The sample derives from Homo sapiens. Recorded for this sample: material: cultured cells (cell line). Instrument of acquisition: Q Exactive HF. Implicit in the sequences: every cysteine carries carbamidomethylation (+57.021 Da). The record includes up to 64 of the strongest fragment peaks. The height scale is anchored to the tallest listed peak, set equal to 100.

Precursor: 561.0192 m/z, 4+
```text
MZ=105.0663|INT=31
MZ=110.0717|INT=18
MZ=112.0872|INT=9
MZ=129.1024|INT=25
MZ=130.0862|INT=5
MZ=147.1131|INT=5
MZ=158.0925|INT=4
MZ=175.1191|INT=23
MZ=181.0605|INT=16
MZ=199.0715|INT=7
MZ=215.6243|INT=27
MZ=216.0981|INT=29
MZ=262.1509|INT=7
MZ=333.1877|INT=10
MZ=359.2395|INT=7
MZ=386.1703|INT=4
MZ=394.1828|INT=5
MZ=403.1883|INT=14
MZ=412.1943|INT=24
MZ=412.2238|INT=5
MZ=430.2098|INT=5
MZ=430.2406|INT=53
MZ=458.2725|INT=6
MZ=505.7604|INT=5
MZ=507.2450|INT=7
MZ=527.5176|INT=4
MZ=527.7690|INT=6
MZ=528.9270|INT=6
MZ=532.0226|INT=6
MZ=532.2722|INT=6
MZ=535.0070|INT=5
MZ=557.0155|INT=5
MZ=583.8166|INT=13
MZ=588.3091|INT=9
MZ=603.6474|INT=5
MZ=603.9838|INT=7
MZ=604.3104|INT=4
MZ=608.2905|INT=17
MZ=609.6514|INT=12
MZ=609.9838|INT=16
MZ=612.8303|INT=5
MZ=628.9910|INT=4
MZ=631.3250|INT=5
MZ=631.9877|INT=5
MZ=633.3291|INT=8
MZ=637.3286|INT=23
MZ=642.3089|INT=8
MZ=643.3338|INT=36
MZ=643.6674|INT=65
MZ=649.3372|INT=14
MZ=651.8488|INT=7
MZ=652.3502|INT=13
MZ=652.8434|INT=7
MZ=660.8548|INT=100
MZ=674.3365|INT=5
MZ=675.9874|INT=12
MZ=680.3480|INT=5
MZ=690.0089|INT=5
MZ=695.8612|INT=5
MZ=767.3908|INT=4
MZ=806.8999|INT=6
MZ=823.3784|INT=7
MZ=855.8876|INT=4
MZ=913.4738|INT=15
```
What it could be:
1) SQTHRGSS(ph)PGPRPVEGTPASR	80%
2) SQTHRGS(ph)SPGPRPVEGTPASR	15%
Fragment annotation, assuming the first:
```text
MZ=105.0663|INT=31 <?>
MZ=110.0717|INT=18 <Imm-H>
MZ=112.0872|INT=9 <Imm-R-NH3>
MZ=129.1024|INT=25 <?>
MZ=130.0862|INT=5 <?>
MZ=147.1131|INT=5 <?>
MZ=158.0925|INT=4 <y1-NH3>
MZ=175.1191|INT=23 <y1>
MZ=181.0605|INT=16 <?>
MZ=199.0715|INT=7 <b2-NH3>
MZ=215.6243|INT=27 <y4++>
MZ=216.0981|INT=29 <b2>
MZ=262.1509|INT=7 <y2>
MZ=333.1877|INT=10 <y3>
MZ=359.2395|INT=7 <?>
MZ=386.1703|INT=4 <?>
MZ=394.1828|INT=5 <?>
MZ=403.1883|INT=14 <?>
MZ=412.1943|INT=24 <b8-H3PO4++>
MZ=412.2238|INT=5 <y4-H2O>
MZ=430.2098|INT=5 <?>
MZ=430.2406|INT=53 <y4>
MZ=458.2725|INT=6 <?>
MZ=505.7604|INT=5 <?>
MZ=507.2450|INT=7 <y19++++>
MZ=527.5176|INT=4 <?>
MZ=527.7690|INT=6 <?>
MZ=528.9270|INT=6 <?>
MZ=532.0226|INT=6 <?>
MZ=532.2722|INT=6 <?>
MZ=535.0070|INT=5 <?>
MZ=557.0155|INT=5 <?>
MZ=583.8166|INT=13 <y11++>
MZ=588.3091|INT=9 <y6>
MZ=603.6474|INT=5 <?>
MZ=603.9838|INT=7 <?>
MZ=604.3104|INT=4 <?>
MZ=608.2905|INT=17 <?>
MZ=609.6514|INT=12 <?>
MZ=609.9838|INT=16 <?>
MZ=612.8303|INT=5 <?>
MZ=628.9910|INT=4 <?>
MZ=631.3250|INT=5 <?>
MZ=631.9877|INT=5 <?>
MZ=633.3291|INT=8 <?>
MZ=637.3286|INT=23 <?>
MZ=642.3089|INT=8 <y18+++>
MZ=643.3338|INT=36 <?>
MZ=643.6674|INT=65 <?>
MZ=649.3372|INT=14 <?>
MZ=651.8488|INT=7 <y13-H2O++>
MZ=652.3502|INT=13 <?>
MZ=652.8434|INT=7 <?>
MZ=660.8548|INT=100 <y13++>
MZ=674.3365|INT=5 <?>
MZ=675.9874|INT=12 <y19+++>
MZ=680.3480|INT=5 <?>
MZ=690.0089|INT=5 <?>
MZ=695.8612|INT=5 <?>
MZ=767.3908|INT=4 <y16-H3PO4++>
MZ=806.8999|INT=6 <b16-H3PO4++>
MZ=823.3784|INT=7 <b8-H3PO4>
MZ=855.8876|INT=4 <b16++>
MZ=913.4738|INT=15 <y9>
```